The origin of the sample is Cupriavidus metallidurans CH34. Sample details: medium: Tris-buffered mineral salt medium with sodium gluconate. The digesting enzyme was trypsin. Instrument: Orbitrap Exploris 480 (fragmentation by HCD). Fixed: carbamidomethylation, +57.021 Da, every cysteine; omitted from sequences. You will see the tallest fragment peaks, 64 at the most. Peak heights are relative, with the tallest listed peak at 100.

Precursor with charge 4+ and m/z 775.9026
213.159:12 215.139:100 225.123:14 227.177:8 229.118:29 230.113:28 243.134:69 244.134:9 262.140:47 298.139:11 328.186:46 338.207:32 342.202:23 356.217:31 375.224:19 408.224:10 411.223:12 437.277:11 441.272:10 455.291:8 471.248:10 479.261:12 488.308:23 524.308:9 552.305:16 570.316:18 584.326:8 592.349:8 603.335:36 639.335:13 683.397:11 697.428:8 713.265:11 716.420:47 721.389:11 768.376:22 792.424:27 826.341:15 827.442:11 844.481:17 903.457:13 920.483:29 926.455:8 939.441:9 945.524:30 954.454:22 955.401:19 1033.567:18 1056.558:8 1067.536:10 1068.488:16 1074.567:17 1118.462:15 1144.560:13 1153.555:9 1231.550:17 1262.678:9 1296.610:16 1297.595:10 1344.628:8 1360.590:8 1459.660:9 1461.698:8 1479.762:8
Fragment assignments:
- a2, 215.139
- b2, 243.134
- y6, 716.420
- y2, 262.140
- internal-LVD, 328.186
- y5, 603.335
- b3-H2O, 338.207
- b3, 356.217
- y8, 945.524
- internal-DI, 229.118
- internal-TQ, 230.113
- y4, 488.308
- internal-DIL, 342.202
- y3, 375.224
- b5, 570.316
- y7, 844.481
- y9, 1074.567
- b5-H2O, 552.305
- b2-H2O, 225.123
- internal-LV, 213.159
- b4-H2O, 437.277
- b6, 683.397
- internal-ILVD, 441.272
- y9-H2O, 1056.558
- y12, 1479.762
- b4, 455.291
- internal-IL, 227.177
Proposed peptide: EILVDILTDTEEHIEYLETQLDLIDK (99%)
Modifications: none
Monoisotopic mass: 3099.5751 Da
Taxon: Cupriavidus metallidurans
Order not shown by the fragments: E1-I2, L7-I14, E15-L17, D25-K26